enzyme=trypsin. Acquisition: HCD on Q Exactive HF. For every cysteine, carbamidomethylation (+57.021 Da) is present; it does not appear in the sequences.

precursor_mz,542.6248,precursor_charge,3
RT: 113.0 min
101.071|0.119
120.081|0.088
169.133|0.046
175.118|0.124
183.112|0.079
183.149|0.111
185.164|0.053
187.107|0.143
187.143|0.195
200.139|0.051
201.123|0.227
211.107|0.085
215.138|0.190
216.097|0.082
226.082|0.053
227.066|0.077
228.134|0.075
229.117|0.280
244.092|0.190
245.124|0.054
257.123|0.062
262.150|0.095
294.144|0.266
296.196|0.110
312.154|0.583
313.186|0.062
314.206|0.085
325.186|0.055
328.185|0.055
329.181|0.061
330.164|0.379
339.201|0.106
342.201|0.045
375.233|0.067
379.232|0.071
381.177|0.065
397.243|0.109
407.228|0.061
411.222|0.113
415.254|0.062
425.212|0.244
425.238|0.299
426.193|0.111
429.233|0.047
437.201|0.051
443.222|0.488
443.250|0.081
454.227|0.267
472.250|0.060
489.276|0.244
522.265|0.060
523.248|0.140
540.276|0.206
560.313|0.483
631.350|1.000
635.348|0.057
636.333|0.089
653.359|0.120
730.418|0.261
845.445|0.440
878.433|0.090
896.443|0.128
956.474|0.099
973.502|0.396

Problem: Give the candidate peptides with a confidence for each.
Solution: QSLNPLQDVAANISR (confident)

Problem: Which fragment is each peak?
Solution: 175.118 (y1), 262.150 (y2), 375.233 (y3), 489.276 (y4), 560.313 (y5), 631.350 (y6), 730.418 (y7), 845.445 (y8), 973.502 (y9), 216.097 (b2), 329.181 (b3), 443.222 (b4), 540.276 (b5), 653.359 (b6), 896.443 (b8), 245.124 (y2-NH3), 472.250 (y4-NH3), 956.474 (y9-NH3), 312.154 (b3-NH3), 425.212 (b4-H2O), 426.193 (b4-NH3), 522.265 (b5-H2O), 523.248 (b5-NH3), 635.348 (b6-H2O), 636.333 (b6-NH3), 878.433 (b8-H2O), 101.071 (a1), 183.112 (SL-H2O internal), 200.139 (LN-CO internal), 201.123 (SL internal), 228.134 (LN internal), 244.092 (QD internal), 257.123 (AAN internal), 325.186 (LNP internal), 339.201 (PLQ internal), 454.227 (PLQD internal)

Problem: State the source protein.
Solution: Probable plastid-lipid-associated protein 3, chloroplastic (PAP3, O82291, Arabidopsis thaliana), residues 310 to 324.